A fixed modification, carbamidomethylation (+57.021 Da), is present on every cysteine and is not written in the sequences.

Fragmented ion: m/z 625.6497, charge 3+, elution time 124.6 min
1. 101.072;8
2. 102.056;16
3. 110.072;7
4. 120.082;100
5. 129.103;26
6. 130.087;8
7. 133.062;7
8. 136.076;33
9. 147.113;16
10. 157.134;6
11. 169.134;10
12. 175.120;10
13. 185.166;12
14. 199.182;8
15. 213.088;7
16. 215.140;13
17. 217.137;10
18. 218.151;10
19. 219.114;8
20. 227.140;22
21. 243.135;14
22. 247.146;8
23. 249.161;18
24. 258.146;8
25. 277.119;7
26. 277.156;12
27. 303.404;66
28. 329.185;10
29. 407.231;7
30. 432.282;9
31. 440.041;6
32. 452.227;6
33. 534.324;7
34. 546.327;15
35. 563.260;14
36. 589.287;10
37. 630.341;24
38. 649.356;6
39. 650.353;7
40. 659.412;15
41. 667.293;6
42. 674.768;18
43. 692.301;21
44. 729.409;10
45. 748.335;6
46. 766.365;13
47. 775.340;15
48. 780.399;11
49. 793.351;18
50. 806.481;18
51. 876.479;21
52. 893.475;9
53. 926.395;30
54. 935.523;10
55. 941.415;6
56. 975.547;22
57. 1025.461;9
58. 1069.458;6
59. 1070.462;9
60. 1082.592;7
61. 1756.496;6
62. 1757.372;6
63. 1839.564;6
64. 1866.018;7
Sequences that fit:
#1 RDYQETFEFINTLAK: 0.99
Modified residues: none
Formula: C85H127N21O27
Theoretical neutral mass: 1873.9210 Da
Bond coverage: 10 of 14
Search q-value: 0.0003
Measured neutral mass: 1873.927 Da
Annotation: 101.07 Q immonium | 102.06 E immonium | 120.08 F immonium | 129.10 y1-H2O | 130.09 y1-NH3 | 136.08 Y immonium | 147.11 y1 | 218.15 y2 | 329.19 internal-INT | 432.28 y4 | 546.33 y5 | 563.26 b4 | 659.41 y6 | 692.30 b5 | 775.34 b6-H2O | 793.35 b6 | 806.48 y7 | 935.52 y8 | 1069.46 b8 | 1082.59 y9

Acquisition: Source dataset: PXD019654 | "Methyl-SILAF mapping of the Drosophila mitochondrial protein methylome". Sampled organism(s): Drosophila melanogaster. enzyme=trypsin. The fragments were produced by HCD.